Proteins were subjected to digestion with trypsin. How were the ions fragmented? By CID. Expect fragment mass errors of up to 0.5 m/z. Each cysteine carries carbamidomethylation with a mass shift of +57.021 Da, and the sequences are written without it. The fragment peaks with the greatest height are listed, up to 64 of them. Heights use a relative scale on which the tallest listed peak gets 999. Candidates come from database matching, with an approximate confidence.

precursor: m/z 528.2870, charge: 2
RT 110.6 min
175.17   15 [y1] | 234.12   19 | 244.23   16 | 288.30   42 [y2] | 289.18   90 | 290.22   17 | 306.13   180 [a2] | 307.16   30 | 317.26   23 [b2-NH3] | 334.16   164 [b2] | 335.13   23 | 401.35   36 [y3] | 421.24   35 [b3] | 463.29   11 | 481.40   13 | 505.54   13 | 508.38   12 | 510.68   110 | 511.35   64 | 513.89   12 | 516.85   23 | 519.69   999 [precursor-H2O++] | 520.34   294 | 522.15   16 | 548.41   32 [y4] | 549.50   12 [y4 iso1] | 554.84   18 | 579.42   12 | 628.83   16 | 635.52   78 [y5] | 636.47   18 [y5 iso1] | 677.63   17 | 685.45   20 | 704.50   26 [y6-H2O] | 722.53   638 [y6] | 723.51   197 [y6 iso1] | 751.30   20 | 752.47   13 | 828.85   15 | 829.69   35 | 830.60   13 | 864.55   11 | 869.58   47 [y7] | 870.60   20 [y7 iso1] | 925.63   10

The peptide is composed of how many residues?
Its length is 8 residues.

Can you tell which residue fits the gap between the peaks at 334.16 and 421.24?
The gap comes to 87.08. The residue that fits is serine (S), residue mass 87.03.

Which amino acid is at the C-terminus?
Arginine, symbol R.

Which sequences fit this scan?
WFSSFILR
Estimated confidence: 0.99

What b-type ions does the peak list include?
b2 and b3.